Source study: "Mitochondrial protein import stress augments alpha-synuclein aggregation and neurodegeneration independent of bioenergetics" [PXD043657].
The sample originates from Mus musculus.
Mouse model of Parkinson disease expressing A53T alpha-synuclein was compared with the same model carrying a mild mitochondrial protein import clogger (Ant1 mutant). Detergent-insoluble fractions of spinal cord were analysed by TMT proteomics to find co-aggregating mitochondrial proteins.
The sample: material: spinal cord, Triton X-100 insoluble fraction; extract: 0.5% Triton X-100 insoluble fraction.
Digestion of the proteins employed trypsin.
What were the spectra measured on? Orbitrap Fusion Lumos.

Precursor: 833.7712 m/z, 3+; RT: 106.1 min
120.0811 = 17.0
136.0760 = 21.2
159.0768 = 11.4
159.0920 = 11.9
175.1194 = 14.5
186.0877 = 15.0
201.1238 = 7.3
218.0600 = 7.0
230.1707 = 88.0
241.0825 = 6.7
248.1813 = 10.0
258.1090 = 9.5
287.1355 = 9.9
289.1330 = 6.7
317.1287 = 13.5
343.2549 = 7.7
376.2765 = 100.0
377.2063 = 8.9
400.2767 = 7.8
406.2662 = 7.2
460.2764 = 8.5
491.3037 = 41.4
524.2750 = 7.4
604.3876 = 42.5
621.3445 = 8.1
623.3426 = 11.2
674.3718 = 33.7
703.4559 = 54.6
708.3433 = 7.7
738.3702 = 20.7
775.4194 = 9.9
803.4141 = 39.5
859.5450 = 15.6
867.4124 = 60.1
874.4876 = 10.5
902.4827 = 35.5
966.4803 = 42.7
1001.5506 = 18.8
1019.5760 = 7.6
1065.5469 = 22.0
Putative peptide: [TMT6plex]-M[Oxidation]FVDEVVTGQEC[Carbamidomethyl]GVVLDK[TMT6plex] 0.99
PTMs: a TMT 6/10/11-plex tag on the N-terminus, oxidation on M1, carbamidomethylation on C12 and a TMT 6/10/11-plex tag on K18 | Formula: C103[13C]8H181N23[15N]2O35S2 | Mass error: +4.6 ppm | Intensity explained: 85% | Cleavages seen: 13 of 17 | Protein: Alanine--tRNA ligase, cytoplasmic (Aars1, Q8BGQ7) | Residues: 514-531 | Species: Mus musculus | Precursor neutral mass: 2498.292 Da | Residues whose order the peaks leave open: T8-E11, G13-V14
Identified fragments: y1 376.2765; whole tag 230.1707; b5 867.4124; y4 703.4559; b6 966.4803; y3 604.3876; y2 491.3037; b5-CH4SO 803.4141; b6-CH4SO 902.4827; b4-CH4SO 674.3718; b7 1065.5469; b4 738.3702; b7-CH4SO 1001.5506; imm. F 120.0811; y6 859.5450; GQ internal 186.0877; C[Carbamidomethyl]GV internal 317.1287; TG internal 159.0768; b3 623.3426; TGQ internal 287.1355; QE internal 258.1090; b1 377.2063; b2-CH4SO 460.2764; y7 1019.5760; b2 524.2750; VT internal 201.1238; C[Carbamidomethyl]G internal 218.0600